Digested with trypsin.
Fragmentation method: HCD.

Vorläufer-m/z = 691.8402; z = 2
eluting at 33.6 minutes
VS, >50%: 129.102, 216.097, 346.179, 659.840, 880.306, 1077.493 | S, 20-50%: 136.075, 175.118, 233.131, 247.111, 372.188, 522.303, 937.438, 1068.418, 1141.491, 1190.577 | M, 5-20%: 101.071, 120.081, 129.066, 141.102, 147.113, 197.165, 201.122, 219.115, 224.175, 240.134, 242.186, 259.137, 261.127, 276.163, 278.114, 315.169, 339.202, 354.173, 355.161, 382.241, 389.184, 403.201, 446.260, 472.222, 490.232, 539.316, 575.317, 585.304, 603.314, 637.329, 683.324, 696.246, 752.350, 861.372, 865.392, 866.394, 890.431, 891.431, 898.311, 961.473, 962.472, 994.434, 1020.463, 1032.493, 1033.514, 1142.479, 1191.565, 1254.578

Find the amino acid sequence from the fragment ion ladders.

Precursor record: m/z 691.8402 | charge 2+ | neutral mass 1381.666 Da.

From the C-terminus, the y series, with water plus one proton (19.018) as its origin:
y1 175.118: +156.100 = R
y2 276.163: +101.045 = T
y4 522.303: +246.140 = a gap that could be F + V
y5 637.329: +115.026 = D
y6 752.350: +115.021 = D
y7 866.394: +114.044 = N
y8 937.438: +71.044 = A
y10 1141.491: +204.053 = a gap that could be G + M(+15.99)
y11 1254.578: +113.087 = L/I
Going from the last y ion to the whole peptide (MH+): 128.10 = K

Reading from the N-terminal end, the b series starts at a proton (1.007):
b2 242.186: +241.179 = a gap that could be K + L/I
b? 861.372: +619.186 = a gap (residues unknown)

Sequence with mass gaps: KL[204.053 Da]ANDD[246.140 Da]TR. Any L could be I.

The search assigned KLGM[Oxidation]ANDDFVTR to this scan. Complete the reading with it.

The gap of 204.053 is GM[Oxidation], calculated 204.057.
The gap of 246.140 is FV, calculated 246.137.
The peptide's calculated mass is 1381.666 Da.

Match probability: 99%
Matched peaks: 120.081 (imm. F); 175.118 (y1+); 224.175 (b2-H2O+); 242.186 (b2+); 259.137 (y2-NH3+); 276.163 (y2+); 382.241 (b4-CH4SO+); 522.303 (y4+); 637.329 (y5+); 659.840 (prec-CH4SO++); 683.324 (prec-NH3++); 752.350 (y6+); 861.372 (b8+); 866.394 (y7+); 937.438 (y8+); 1077.493 (y10-CH4SO+); 1141.491 (y10+); 1190.577 (y11-CH4SO+); 1254.578 (y11+)